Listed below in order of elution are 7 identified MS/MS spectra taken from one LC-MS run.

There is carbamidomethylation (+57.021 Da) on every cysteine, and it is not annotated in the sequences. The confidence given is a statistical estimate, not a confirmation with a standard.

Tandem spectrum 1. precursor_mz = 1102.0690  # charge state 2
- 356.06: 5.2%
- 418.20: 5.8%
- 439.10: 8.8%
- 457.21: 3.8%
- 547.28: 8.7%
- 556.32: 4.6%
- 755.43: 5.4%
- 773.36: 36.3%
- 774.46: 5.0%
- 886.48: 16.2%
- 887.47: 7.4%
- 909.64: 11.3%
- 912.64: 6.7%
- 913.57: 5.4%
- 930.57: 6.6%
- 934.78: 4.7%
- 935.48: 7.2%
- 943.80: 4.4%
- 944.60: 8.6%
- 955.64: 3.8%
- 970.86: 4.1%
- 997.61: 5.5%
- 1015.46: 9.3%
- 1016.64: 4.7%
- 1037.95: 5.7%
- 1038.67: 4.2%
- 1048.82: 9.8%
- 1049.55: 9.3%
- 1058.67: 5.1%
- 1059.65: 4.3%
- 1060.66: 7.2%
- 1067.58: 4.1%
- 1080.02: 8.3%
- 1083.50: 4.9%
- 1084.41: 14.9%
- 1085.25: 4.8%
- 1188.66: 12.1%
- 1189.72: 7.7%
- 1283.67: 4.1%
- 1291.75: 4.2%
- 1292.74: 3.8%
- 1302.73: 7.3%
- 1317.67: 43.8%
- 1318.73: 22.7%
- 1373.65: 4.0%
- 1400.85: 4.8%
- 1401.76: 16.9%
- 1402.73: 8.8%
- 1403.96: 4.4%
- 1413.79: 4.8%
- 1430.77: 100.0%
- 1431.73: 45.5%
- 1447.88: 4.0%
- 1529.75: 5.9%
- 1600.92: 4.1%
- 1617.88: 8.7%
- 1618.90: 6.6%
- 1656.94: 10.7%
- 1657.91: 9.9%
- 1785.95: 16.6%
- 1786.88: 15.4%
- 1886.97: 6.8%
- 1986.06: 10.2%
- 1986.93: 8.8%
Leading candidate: GAGAETVGLRFEELPEETVAK
Match probability: 0.99
Chemical formula: C96H155N25O34 | Precursor error: +3.0 ppm
Labelled peaks:
- 356.06: 5.2% n/a
- 418.20: 5.8% y4
- 439.10: 8.8% n/a
- 457.21: 3.8% n/a
- 547.28: 8.7% y5
- 556.32: 4.6% n/a
- 755.43: 5.4% y7-18
- 773.36: 36.3% y7
- 774.46: 5.0% y7+i
- 886.48: 16.2% y8
- 887.47: 7.4% y8+i
- 909.64: 11.3% y16(2+)
- 912.64: 6.7% b10
- 913.57: 5.4% n/a
- 930.57: 6.6% n/a
- 934.78: 4.7% n/a
- 935.48: 7.2% n/a
- 943.80: 4.4% n/a
- 944.60: 8.6% n/a
- 955.64: 3.8% n/a
- 970.86: 4.1% n/a
- 997.61: 5.5% y9-18
- 1015.46: 9.3% y9
- 1016.64: 4.7% y9+i
- 1037.95: 5.7% n/a
- 1038.67: 4.2% n/a
- 1048.82: 9.8% n/a
- 1049.55: 9.3% n/a
- 1058.67: 5.1% n/a
- 1059.65: 4.3% n/a
- 1060.66: 7.2% n/a
- 1067.58: 4.1% n/a
- 1080.02: 8.3% n/a
- 1083.50: 4.9% n/a
- 1084.41: 14.9% n/a
- 1085.25: 4.8% n/a
- 1188.66: 12.1% b12
- 1189.72: 7.7% b12+i
- 1283.67: 4.1% n/a
- 1291.75: 4.2% y11
- 1292.74: 3.8% y11+i
- 1302.73: 7.3% n/a
- 1317.67: 43.8% b13
- 1318.73: 22.7% b13+i
- 1373.65: 4.0% n/a
- 1400.85: 4.8% n/a
- 1401.76: 16.9% n/a
- 1402.73: 8.8% n/a
- 1403.96: 4.4% n/a
- 1413.79: 4.8% b14-17
- 1430.77: 100.0% b14
- 1431.73: 45.5% b14+i
- 1447.88: 4.0% y12
- 1529.75: 5.9% n/a
- 1600.92: 4.1% y14-17
- 1617.88: 8.7% y14
- 1618.90: 6.6% y14+i
- 1656.94: 10.7% b16
- 1657.91: 9.9% b16+i
- 1785.95: 16.6% b17
- 1786.88: 15.4% b17+i
- 1886.97: 6.8% b18
- 1986.06: 10.2% b19
- 1986.93: 8.8% b19+i

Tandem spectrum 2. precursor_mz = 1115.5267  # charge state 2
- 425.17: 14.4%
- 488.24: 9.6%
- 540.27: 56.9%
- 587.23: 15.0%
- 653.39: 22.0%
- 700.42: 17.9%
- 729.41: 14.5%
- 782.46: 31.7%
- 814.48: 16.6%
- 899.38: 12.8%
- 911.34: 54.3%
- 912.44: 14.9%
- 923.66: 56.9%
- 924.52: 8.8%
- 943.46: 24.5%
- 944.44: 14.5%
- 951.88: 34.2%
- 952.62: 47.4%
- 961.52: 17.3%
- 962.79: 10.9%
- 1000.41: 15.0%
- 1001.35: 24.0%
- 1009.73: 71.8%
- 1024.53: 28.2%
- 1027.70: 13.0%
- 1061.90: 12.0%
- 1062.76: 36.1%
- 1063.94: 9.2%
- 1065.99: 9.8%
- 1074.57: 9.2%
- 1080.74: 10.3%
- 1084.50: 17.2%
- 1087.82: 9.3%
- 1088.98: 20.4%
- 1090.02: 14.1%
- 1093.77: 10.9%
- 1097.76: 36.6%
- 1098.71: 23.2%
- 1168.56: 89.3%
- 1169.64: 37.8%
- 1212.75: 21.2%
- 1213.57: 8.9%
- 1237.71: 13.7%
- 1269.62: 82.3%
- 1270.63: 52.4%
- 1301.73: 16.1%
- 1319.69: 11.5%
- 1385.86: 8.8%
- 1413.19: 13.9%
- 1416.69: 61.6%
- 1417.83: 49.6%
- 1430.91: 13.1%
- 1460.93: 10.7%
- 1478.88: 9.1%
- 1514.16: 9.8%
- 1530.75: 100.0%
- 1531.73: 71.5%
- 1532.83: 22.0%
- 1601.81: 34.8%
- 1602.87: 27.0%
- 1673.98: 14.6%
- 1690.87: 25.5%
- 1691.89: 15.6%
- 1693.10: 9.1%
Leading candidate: VIDGPFANFTGSIEEIDYDK
Match probability: 0.99
Chemical formula: C101H148N22O35 | Precursor error: -4.0 ppm
Labelled peaks:
- 425.17: 14.4% y3
- 488.24: 9.6% n/a
- 540.27: 56.9% y4
- 587.23: 15.0% n/a
- 653.39: 22.0% y5
- 700.42: 17.9% b7
- 729.41: 14.5% n/a
- 782.46: 31.7% y6
- 814.48: 16.6% b8
- 899.38: 12.8% n/a
- 911.34: 54.3% y7
- 912.44: 14.9% y7+i
- 923.66: 56.9% y16(2+)
- 924.52: 8.8% n/a
- 943.46: 24.5% b9-18
- 944.44: 14.5% n/a
- 951.88: 34.2% y17(2+)
- 952.62: 47.4% n/a
- 961.52: 17.3% b9
- 962.79: 10.9% n/a
- 1000.41: 15.0% n/a
- 1001.35: 24.0% n/a
- 1009.73: 71.8% y18(2+)
- 1024.53: 28.2% y8
- 1027.70: 13.0% n/a
- 1061.90: 12.0% n/a
- 1062.76: 36.1% n/a
- 1063.94: 9.2% n/a
- 1065.99: 9.8% y19(2+)
- 1074.57: 9.2% n/a
- 1080.74: 10.3% n/a
- 1084.50: 17.2% n/a
- 1087.82: 9.3% n/a
- 1088.98: 20.4% n/a
- 1090.02: 14.1% n/a
- 1093.77: 10.9% n/a
- 1097.76: 36.6% n/a
- 1098.71: 23.2% n/a
- 1168.56: 89.3% y10
- 1169.64: 37.8% y10+i
- 1212.75: 21.2% n/a
- 1213.57: 8.9% n/a
- 1237.71: 13.7% n/a
- 1269.62: 82.3% y11
- 1270.63: 52.4% y11+i
- 1301.73: 16.1% b13-18
- 1319.69: 11.5% b13
- 1385.86: 8.8% n/a
- 1413.19: 13.9% n/a
- 1416.69: 61.6% y12
- 1417.83: 49.6% y12+i
- 1430.91: 13.1% n/a
- 1460.93: 10.7% n/a
- 1478.88: 9.1% n/a
- 1514.16: 9.8% n/a
- 1530.75: 100.0% y13
- 1531.73: 71.5% y13+i
- 1532.83: 22.0% n/a
- 1601.81: 34.8% y14
- 1602.87: 27.0% y14+i
- 1673.98: 14.6% n/a
- 1690.87: 25.5% b16
- 1691.89: 15.6% b16+i
- 1693.10: 9.1% n/a

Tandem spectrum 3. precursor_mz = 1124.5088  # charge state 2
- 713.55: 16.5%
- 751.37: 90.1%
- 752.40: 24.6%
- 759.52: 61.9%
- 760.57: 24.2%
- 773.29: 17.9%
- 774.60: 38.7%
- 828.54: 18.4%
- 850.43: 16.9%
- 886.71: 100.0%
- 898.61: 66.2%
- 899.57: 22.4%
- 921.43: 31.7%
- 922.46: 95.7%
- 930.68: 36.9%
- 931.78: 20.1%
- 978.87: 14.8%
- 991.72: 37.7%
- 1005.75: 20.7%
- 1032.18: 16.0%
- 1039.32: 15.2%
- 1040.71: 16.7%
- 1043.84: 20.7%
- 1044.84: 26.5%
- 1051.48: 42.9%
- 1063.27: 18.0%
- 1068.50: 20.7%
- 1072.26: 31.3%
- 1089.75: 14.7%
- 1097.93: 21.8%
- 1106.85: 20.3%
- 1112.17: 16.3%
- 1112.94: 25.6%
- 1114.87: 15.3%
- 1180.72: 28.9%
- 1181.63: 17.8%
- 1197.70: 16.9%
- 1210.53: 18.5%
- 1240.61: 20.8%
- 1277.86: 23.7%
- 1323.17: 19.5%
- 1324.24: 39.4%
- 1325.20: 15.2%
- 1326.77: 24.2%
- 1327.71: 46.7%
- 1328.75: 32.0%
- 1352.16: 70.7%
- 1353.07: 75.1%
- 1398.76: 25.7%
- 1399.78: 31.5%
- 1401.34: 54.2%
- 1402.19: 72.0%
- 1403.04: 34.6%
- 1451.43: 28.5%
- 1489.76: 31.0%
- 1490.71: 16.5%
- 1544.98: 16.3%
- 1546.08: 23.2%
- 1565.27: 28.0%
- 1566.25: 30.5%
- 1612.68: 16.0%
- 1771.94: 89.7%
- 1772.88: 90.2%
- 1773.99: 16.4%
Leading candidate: YELAPFEAFEEYPEWEAK
Match probability: 0.90
Chemical formula: C108H142N20O33 | Precursor error: -0.8 ppm
Labelled peaks:
- 713.55: 16.5% n/a
- 751.37: 90.1% n/a
- 752.40: 24.6% n/a
- 759.52: 61.9% y6
- 760.57: 24.2% y6+i
- 773.29: 17.9% n/a
- 774.60: 38.7% n/a
- 828.54: 18.4% n/a
- 850.43: 16.9% b7
- 886.71: 100.0% y14(2+)
- 898.61: 66.2% n/a
- 899.57: 22.4% n/a
- 921.43: 31.7% b8
- 922.46: 95.7% y7
- 930.68: 36.9% n/a
- 931.78: 20.1% n/a
- 978.87: 14.8% y16(2+)
- 991.72: 37.7% n/a
- 1005.75: 20.7% n/a
- 1032.18: 16.0% n/a
- 1039.32: 15.2% n/a
- 1040.71: 16.7% n/a
- 1043.84: 20.7% n/a
- 1044.84: 26.5% n/a
- 1051.48: 42.9% y8
- 1063.27: 18.0% n/a
- 1068.50: 20.7% b9
- 1072.26: 31.3% n/a
- 1089.75: 14.7% n/a
- 1097.93: 21.8% n/a
- 1106.85: 20.3% n/a
- 1112.17: 16.3% n/a
- 1112.94: 25.6% n/a
- 1114.87: 15.3% n/a
- 1180.72: 28.9% y9
- 1181.63: 17.8% y9+i
- 1197.70: 16.9% b10
- 1210.53: 18.5% n/a
- 1240.61: 20.8% n/a
- 1277.86: 23.7% n/a
- 1323.17: 19.5% n/a
- 1324.24: 39.4% n/a
- 1325.20: 15.2% n/a
- 1326.77: 24.2% b11
- 1327.71: 46.7% y10
- 1328.75: 32.0% y10+i
- 1352.16: 70.7% n/a
- 1353.07: 75.1% n/a
- 1398.76: 25.7% y11
- 1399.78: 31.5% n/a
- 1401.34: 54.2% n/a
- 1402.19: 72.0% n/a
- 1403.04: 34.6% n/a
- 1451.43: 28.5% n/a
- 1489.76: 31.0% b12
- 1490.71: 16.5% b12+i
- 1544.98: 16.3% n/a
- 1546.08: 23.2% n/a
- 1565.27: 28.0% n/a
- 1566.25: 30.5% n/a
- 1612.68: 16.0% n/a
- 1771.94: 89.7% y14
- 1772.88: 90.2% y14+i
- 1773.99: 16.4% n/a

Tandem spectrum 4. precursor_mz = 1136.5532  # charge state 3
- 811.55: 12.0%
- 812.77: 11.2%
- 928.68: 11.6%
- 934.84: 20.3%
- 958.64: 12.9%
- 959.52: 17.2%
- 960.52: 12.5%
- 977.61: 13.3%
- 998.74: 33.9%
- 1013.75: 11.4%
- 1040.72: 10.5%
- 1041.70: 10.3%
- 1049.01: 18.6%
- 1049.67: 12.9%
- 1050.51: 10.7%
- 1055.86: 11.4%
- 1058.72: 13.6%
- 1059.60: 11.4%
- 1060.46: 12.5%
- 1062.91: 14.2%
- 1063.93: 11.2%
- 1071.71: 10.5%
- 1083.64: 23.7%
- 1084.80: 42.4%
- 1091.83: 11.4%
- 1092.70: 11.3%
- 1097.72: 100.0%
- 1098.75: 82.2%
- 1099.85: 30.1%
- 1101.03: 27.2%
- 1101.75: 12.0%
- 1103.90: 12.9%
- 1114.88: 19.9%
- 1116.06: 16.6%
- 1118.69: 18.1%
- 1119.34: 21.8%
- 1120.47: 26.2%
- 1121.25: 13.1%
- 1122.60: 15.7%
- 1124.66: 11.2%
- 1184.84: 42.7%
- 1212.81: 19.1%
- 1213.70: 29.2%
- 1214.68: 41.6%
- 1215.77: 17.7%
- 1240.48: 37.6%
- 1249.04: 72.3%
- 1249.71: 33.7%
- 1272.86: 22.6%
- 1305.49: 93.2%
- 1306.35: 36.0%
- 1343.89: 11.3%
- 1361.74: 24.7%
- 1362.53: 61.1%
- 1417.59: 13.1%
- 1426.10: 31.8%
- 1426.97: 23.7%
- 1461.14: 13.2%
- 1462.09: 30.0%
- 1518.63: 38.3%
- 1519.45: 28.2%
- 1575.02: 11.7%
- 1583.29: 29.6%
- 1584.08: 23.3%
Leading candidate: NQENAELIQEAATGAGSVEAIYNTLERCIDK
Match probability: 0.90
Chemical formula: C142H231N41O54S | Precursor error: +2.0 ppm
Labelled peaks:
- 811.55: 12.0% n/a
- 812.77: 11.2% n/a
- 928.68: 11.6% n/a
- 934.84: 20.3% y16(2+)
- 958.64: 12.9% n/a
- 959.52: 17.2% n/a
- 960.52: 12.5% n/a
- 977.61: 13.3% n/a
- 998.74: 33.9% y18(2+)
- 1013.75: 11.4% n/a
- 1040.72: 10.5% n/a
- 1041.70: 10.3% n/a
- 1049.01: 18.6% y19(2+) or b21(2+)
- 1049.67: 12.9% n/a
- 1050.51: 10.7% n/a
- 1055.86: 11.4% n/a
- 1058.72: 13.6% n/a
- 1059.60: 11.4% n/a
- 1060.46: 12.5% n/a
- 1062.91: 14.2% n/a
- 1063.93: 11.2% n/a
- 1071.71: 10.5% n/a
- 1083.64: 23.7% n/a
- 1084.80: 42.4% y20(2+)
- 1091.83: 11.4% n/a
- 1092.70: 11.3% n/a
- 1097.72: 100.0% n/a
- 1098.75: 82.2% n/a
- 1099.85: 30.1% n/a
- 1101.03: 27.2% n/a
- 1101.75: 12.0% n/a
- 1103.90: 12.9% n/a
- 1114.88: 19.9% n/a
- 1116.06: 16.6% n/a
- 1118.69: 18.1% n/a
- 1119.34: 21.8% n/a
- 1120.47: 26.2% n/a
- 1121.25: 13.1% n/a
- 1122.60: 15.7% n/a
- 1124.66: 11.2% n/a
- 1184.84: 42.7% y22(2+)
- 1212.81: 19.1% n/a
- 1213.70: 29.2% n/a
- 1214.68: 41.6% n/a
- 1215.77: 17.7% n/a
- 1240.48: 37.6% b11
- 1249.04: 72.3% y23(2+)
- 1249.71: 33.7% n/a
- 1272.86: 22.6% n/a
- 1305.49: 93.2% y24(2+)
- 1306.35: 36.0% n/a
- 1343.89: 11.3% n/a
- 1361.74: 24.7% y25(2+)
- 1362.53: 61.1% n/a
- 1417.59: 13.1% n/a
- 1426.10: 31.8% y26(2+)
- 1426.97: 23.7% n/a
- 1461.14: 13.2% n/a
- 1462.09: 30.0% y27(2+)
- 1518.63: 38.3% y28(2+)
- 1519.45: 28.2% n/a
- 1575.02: 11.7% n/a
- 1583.29: 29.6% y29(2+)
- 1584.08: 23.3% n/a

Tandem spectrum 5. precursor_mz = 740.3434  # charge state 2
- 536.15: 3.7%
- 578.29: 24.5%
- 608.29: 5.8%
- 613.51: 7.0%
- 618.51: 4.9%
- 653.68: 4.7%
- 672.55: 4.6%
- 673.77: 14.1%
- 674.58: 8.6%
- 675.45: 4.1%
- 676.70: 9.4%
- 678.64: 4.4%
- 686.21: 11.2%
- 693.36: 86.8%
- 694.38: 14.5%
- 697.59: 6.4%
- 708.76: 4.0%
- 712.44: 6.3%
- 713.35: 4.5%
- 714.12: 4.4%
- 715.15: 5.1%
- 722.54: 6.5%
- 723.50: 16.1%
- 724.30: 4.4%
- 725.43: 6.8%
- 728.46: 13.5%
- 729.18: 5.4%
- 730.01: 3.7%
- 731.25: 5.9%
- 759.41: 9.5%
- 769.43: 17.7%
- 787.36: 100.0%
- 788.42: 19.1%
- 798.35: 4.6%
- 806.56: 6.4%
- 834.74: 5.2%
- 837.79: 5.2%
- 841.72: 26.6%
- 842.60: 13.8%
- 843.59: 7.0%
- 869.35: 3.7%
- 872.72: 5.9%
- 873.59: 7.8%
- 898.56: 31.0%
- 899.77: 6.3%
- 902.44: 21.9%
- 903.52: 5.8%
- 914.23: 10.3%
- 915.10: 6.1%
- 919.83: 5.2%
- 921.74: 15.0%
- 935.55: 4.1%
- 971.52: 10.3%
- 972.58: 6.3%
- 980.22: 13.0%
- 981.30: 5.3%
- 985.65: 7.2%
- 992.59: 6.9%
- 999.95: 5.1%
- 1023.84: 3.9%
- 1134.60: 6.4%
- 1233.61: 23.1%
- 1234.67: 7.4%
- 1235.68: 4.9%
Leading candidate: WATEWIDPSFLD
Match probability: 0.99
Chemical formula: C71H94N14O21 | Precursor error: +0.3 ppm
Labelled peaks:
- 536.15: 3.7% n/a
- 578.29: 24.5% y5
- 608.29: 5.8% n/a
- 613.51: 7.0% n/a
- 618.51: 4.9% n/a
- 653.68: 4.7% n/a
- 672.55: 4.6% n/a
- 673.77: 14.1% n/a
- 674.58: 8.6% n/a
- 675.45: 4.1% n/a
- 676.70: 9.4% n/a
- 678.64: 4.4% n/a
- 686.21: 11.2% n/a
- 693.36: 86.8% y6
- 694.38: 14.5% y6+i
- 697.59: 6.4% n/a
- 708.76: 4.0% n/a
- 712.44: 6.3% n/a
- 713.35: 4.5% n/a
- 714.12: 4.4% n/a
- 715.15: 5.1% n/a
- 722.54: 6.5% n/a
- 723.50: 16.1% n/a
- 724.30: 4.4% n/a
- 725.43: 6.8% n/a
- 728.46: 13.5% n/a
- 729.18: 5.4% n/a
- 730.01: 3.7% n/a
- 731.25: 5.9% n/a
- 759.41: 9.5% a6
- 769.43: 17.7% b6-18
- 787.36: 100.0% b6
- 788.42: 19.1% n/a
- 798.35: 4.6% n/a
- 806.56: 6.4% n/a
- 834.74: 5.2% n/a
- 837.79: 5.2% n/a
- 841.72: 26.6% n/a
- 842.60: 13.8% n/a
- 843.59: 7.0% n/a
- 869.35: 3.7% n/a
- 872.72: 5.9% n/a
- 873.59: 7.8% n/a
- 898.56: 31.0% n/a
- 899.77: 6.3% n/a
- 902.44: 21.9% b7
- 903.52: 5.8% b7+i
- 914.23: 10.3% n/a
- 915.10: 6.1% n/a
- 919.83: 5.2% n/a
- 921.74: 15.0% n/a
- 935.55: 4.1% n/a
- 971.52: 10.3% a8
- 972.58: 6.3% n/a
- 980.22: 13.0% n/a
- 981.30: 5.3% n/a
- 985.65: 7.2% n/a
- 992.59: 6.9% y8
- 999.95: 5.1% n/a
- 1023.84: 3.9% n/a
- 1134.60: 6.4% n/a
- 1233.61: 23.1% b10
- 1234.67: 7.4% b10+i
- 1235.68: 4.9% n/a

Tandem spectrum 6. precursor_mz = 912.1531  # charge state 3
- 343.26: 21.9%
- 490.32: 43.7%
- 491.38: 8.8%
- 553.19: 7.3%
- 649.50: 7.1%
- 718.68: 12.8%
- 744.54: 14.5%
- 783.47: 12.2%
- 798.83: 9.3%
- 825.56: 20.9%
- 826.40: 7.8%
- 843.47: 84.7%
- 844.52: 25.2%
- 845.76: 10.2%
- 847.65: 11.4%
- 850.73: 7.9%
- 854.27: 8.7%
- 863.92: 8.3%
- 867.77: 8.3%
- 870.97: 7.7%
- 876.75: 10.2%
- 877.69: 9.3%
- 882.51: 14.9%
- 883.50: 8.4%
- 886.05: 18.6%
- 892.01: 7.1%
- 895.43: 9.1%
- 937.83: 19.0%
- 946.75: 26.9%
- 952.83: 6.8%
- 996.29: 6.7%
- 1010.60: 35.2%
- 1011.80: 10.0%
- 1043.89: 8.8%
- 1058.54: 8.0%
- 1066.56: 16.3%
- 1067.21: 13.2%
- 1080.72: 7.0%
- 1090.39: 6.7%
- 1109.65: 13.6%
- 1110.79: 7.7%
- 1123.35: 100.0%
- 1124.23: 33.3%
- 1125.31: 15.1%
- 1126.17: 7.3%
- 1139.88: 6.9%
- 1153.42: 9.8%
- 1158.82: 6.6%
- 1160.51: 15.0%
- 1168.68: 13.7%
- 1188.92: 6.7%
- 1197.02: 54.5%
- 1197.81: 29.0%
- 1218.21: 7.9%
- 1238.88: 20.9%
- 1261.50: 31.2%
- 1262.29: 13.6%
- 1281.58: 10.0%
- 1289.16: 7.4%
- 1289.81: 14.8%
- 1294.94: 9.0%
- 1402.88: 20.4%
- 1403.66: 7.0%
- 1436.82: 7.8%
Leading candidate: IQGIGAGFVPDILNTEVYDEIFPVK
Match probability: 0.90
Chemical formula: C128H196N28O38 | Precursor error: +4.0 ppm
Labelled peaks:
- 343.26: 21.9% y3
- 490.32: 43.7% y4
- 491.38: 8.8% y4+i
- 553.19: 7.3% n/a
- 649.50: 7.1% n/a
- 718.68: 12.8% n/a
- 744.54: 14.5% b8
- 783.47: 12.2% n/a
- 798.83: 9.3% n/a
- 825.56: 20.9% b9-18
- 826.40: 7.8% n/a
- 843.47: 84.7% b9
- 844.52: 25.2% b9+i
- 845.76: 10.2% n/a
- 847.65: 11.4% y7
- 850.73: 7.9% n/a
- 854.27: 8.7% n/a
- 863.92: 8.3% n/a
- 867.77: 8.3% n/a
- 870.97: 7.7% n/a
- 876.75: 10.2% n/a
- 877.69: 9.3% n/a
- 882.51: 14.9% n/a
- 883.50: 8.4% n/a
- 886.05: 18.6% n/a
- 892.01: 7.1% n/a
- 895.43: 9.1% n/a
- 937.83: 19.0% n/a
- 946.75: 26.9% y16(2+)
- 952.83: 6.8% n/a
- 996.29: 6.7% y17(2+)
- 1010.60: 35.2% y8
- 1011.80: 10.0% n/a
- 1043.89: 8.8% n/a
- 1058.54: 8.0% n/a
- 1066.56: 16.3% b20(2+)
- 1067.21: 13.2% n/a
- 1080.72: 7.0% n/a
- 1090.39: 6.7% n/a
- 1109.65: 13.6% y9
- 1110.79: 7.7% y9+i
- 1123.35: 100.0% b21(2+)
- 1124.23: 33.3% n/a
- 1125.31: 15.1% n/a
- 1126.17: 7.3% n/a
- 1139.88: 6.9% n/a
- 1153.42: 9.8% n/a
- 1158.82: 6.6% n/a
- 1160.51: 15.0% n/a
- 1168.68: 13.7% b12
- 1188.92: 6.7% n/a
- 1197.02: 54.5% b22(2+)
- 1197.81: 29.0% n/a
- 1218.21: 7.9% n/a
- 1238.88: 20.9% n/a
- 1261.50: 31.2% n/a
- 1262.29: 13.6% n/a
- 1281.58: 10.0% n/a
- 1289.16: 7.4% n/a
- 1289.81: 14.8% n/a
- 1294.94: 9.0% b24(2+)
- 1402.88: 20.4% n/a
- 1403.66: 7.0% n/a
- 1436.82: 7.8% y12-17

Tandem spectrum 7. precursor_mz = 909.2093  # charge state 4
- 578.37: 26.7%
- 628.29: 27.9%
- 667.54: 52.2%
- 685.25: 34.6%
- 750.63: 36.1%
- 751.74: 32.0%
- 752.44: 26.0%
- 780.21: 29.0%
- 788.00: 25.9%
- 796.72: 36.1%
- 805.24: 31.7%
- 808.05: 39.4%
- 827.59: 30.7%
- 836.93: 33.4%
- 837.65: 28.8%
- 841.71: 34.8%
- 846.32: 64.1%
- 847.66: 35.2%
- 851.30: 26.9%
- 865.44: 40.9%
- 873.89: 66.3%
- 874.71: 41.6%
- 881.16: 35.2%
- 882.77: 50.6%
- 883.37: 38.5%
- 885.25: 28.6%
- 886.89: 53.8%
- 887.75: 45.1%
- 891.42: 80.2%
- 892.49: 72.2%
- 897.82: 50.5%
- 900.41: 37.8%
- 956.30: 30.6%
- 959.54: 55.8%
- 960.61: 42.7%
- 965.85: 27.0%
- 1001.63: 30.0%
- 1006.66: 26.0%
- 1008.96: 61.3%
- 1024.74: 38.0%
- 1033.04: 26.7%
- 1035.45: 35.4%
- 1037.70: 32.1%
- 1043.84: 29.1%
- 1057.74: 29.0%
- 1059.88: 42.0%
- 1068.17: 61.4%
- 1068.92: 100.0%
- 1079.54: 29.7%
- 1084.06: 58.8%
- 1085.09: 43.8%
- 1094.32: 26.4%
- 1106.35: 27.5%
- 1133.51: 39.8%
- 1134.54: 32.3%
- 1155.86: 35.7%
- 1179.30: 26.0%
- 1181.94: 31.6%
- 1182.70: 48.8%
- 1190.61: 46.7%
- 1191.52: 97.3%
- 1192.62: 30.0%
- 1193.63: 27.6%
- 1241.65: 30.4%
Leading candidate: NEITHADFQVVNMSEDIEVEVPIHLTGEAIGVK
Match probability: 0.90
Chemical formula: C159H253N41O54S | Precursor error: +1.3 ppm
Labelled peaks:
- 578.37: 26.7% b10(2+) or b5-17
- 628.29: 27.9% b11(2+)
- 667.54: 52.2% n/a
- 685.25: 34.6% n/a
- 750.63: 36.1% n/a
- 751.74: 32.0% n/a
- 752.44: 26.0% n/a
- 780.21: 29.0% n/a
- 788.00: 25.9% n/a
- 796.72: 36.1% n/a
- 805.24: 31.7% n/a
- 808.05: 39.4% n/a
- 827.59: 30.7% n/a
- 836.93: 33.4% n/a
- 837.65: 28.8% n/a
- 841.71: 34.8% n/a
- 846.32: 64.1% y16(2+)
- 847.66: 35.2% n/a
- 851.30: 26.9% n/a
- 865.44: 40.9% n/a
- 873.89: 66.3% n/a
- 874.71: 41.6% n/a
- 881.16: 35.2% n/a
- 882.77: 50.6% n/a
- 883.37: 38.5% n/a
- 885.25: 28.6% n/a
- 886.89: 53.8% n/a
- 887.75: 45.1% n/a
- 891.42: 80.2% n/a
- 892.49: 72.2% n/a
- 897.82: 50.5% n/a
- 900.41: 37.8% n/a
- 956.30: 30.6% n/a
- 959.54: 55.8% n/a
- 960.61: 42.7% n/a
- 965.85: 27.0% n/a
- 1001.63: 30.0% n/a
- 1006.66: 26.0% y10-18
- 1008.96: 61.3% n/a
- 1024.74: 38.0% y19(2+) or y10
- 1033.04: 26.7% n/a
- 1035.45: 35.4% n/a
- 1037.70: 32.1% n/a
- 1043.84: 29.1% n/a
- 1057.74: 29.0% n/a
- 1059.88: 42.0% n/a
- 1068.17: 61.4% y20(2+)
- 1068.92: 100.0% n/a
- 1079.54: 29.7% n/a
- 1084.06: 58.8% n/a
- 1085.09: 43.8% n/a
- 1094.32: 26.4% n/a
- 1106.35: 27.5% n/a
- 1133.51: 39.8% y21(2+)
- 1134.54: 32.3% n/a
- 1155.86: 35.7% n/a
- 1179.30: 26.0% n/a
- 1181.94: 31.6% n/a
- 1182.70: 48.8% n/a
- 1190.61: 46.7% y22(2+)
- 1191.52: 97.3% n/a
- 1192.62: 30.0% n/a
- 1193.63: 27.6% n/a
- 1241.65: 30.4% n/a

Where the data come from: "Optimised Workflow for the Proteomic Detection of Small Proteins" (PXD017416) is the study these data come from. Taxon: Bacillus subtilis subsp. subtilis str. 168. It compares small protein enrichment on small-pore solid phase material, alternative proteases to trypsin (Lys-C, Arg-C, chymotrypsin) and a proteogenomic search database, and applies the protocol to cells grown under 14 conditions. enzyme=trypsin. For these spectra the fragmentation method was CID. Fragment m/z values are accurate only to about 0.5.